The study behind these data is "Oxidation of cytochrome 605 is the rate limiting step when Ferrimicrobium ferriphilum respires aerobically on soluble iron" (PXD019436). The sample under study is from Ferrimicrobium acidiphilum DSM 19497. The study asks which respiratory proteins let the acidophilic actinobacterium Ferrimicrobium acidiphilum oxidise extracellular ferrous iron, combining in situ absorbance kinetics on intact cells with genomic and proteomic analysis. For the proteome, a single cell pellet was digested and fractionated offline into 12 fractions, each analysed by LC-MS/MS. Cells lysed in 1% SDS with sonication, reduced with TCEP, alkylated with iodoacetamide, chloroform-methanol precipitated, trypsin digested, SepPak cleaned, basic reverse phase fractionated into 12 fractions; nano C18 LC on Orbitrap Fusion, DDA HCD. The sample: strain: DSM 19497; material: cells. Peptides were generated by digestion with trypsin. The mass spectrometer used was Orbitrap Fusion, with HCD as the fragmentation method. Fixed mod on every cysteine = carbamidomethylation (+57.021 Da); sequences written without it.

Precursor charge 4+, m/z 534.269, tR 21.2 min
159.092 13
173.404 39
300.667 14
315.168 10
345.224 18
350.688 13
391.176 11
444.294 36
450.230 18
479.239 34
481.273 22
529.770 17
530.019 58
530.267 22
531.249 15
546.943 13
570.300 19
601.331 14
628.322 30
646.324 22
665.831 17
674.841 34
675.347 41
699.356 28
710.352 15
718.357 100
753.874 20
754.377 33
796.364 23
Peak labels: 345.224 = y(3) +GLR; 444.294 = y(4) +V; 481.273 = y(9)^2; 646.324 = y(12)^2 +SNE; 674.841 = y(13)^2 +G; 450.230 = y(13)^3; 718.357 = y(14)^2 +S; 479.239 = y(14)^3; 753.874 = y(15)^2 +A; 628.322 = b(5); 699.356 = b(6) +A; 796.364 = b(15)^2; 531.249 = b(15)^3; 665.831 = y(13)-H2O^2; 529.770 = precursor-H2O^4; 530.019 = precursor-NH3^4; 159.092 = imm. W; 530.267 = precursor-NH3^4 13C; 675.347 = y(13)^2 13C; 754.377 = y(15)^2 13C
Assignment: TRPSWASGSNEHGSHVVGLR (0.90)
Modified residues: none
Calculated mass: 2133.0464 Da
Intensity explained: 80%
Bonds covered: 8 of 19
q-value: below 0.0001
Protein match: Proline--tRNA ligase (proS, A0A0D8FWE4)
Protein's organism: Ferrimicrobium acidiphilum
Precursor neutral mass: 2133.047 Da
Residues whose order the peaks leave open: T1-W5, S9-E11, H12-H15, G18-R20